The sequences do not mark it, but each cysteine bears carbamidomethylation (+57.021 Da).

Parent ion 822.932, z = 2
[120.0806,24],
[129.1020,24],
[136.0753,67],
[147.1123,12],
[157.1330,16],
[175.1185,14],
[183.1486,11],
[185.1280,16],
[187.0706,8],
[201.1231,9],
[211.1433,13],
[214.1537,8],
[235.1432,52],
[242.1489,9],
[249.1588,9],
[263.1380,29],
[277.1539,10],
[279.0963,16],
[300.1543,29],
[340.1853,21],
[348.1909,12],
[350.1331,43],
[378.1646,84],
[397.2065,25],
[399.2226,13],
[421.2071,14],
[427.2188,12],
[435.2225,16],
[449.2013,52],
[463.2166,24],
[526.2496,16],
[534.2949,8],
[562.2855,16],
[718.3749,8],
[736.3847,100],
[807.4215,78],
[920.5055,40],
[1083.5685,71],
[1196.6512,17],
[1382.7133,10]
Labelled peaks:
y1 +K: 147.1123
y3 +SY: 397.2065
y4 +E: 526.2496
y6 +PL: 736.3847
y7 +A: 807.4215
y8 +I: 920.5055
y9 +Y: 1083.5685
y10 +I: 1196.6512
y12 +DA: 1382.7133
b2 +VY: 263.1380
b3 +D: 378.1646
b4 +A: 449.2013
b5 +I: 562.2855
y1-H2O: 129.1020
y6-H2O: 718.3749
a2: 235.1432
a4: 421.2071
int. AI-CO: 157.1330
int. PL-CO: 183.1486
int. AI: 185.1280
int. DA: 187.0706
int. PL: 211.1433
int. IY-CO: 249.1588
int. IY: 277.1539
int. YD: 279.0963
int. DAI: 300.1543
int. PLE: 340.1853
int. AIY: 348.1909
int. YDA: 350.1331
int. PLES: 427.2188
int. YDAI: 463.2166
Y immonium: 136.0753
Suggested sequence: VYDAIYIAPLESYK
Match confidence: 99%
Close rivals: -
Formula: C79H117N15O23
Calculated monoisotopic mass: 1643.8447 Da
Share of listed intensity explained: 91%

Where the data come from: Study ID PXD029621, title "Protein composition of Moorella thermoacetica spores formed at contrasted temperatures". The biological source of the sample is Moorella thermoacetica ATCC 39073. Recorded for this sample: strain: ATCC 39073; material: spores; treatment: sporulation at 55 °C; medium: meat liver agar; extract: total spore protein extract. Digestion was done with trypsin. The instrument in this experiment was Exactive Plus; ions were fragmented by HCD.